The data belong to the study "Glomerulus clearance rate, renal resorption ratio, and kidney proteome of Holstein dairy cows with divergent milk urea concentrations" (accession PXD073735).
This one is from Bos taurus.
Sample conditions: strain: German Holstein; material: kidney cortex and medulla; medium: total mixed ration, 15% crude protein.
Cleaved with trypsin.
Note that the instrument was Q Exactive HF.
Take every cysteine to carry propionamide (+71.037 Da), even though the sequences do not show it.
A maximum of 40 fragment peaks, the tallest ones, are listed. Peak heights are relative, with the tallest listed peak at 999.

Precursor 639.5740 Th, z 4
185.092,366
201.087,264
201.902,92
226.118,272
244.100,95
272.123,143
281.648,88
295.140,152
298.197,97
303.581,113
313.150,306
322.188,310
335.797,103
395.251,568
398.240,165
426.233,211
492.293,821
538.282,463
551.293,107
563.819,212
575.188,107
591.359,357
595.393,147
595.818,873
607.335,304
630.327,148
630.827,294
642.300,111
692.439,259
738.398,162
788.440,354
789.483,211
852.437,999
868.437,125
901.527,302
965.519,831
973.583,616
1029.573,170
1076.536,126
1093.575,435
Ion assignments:
mz,ion
595.393,y(5)
298.197,y(5)++
692.439,y(6)
789.483,y(7)
395.251,y(7)++
973.583,y(9)
201.087,b(2)
272.123,b(3)
Hits:
- AEAASDAQPSAASEGPAAPSPPPPLLR | tentative
Measured neutral mass: 2554.267 Da
Probably mixed in: SPQLNM(ox)VGLFR, 2+, precursor 639.34. Ions: b(2) 185.092, b(3) 313.150, y(2) 322.188, b(4) 426.233, y(4) 492.293, y(5) 591.359, y(6) 738.398, y(7) 852.437, y(8) 965.519, y(9) 1093.575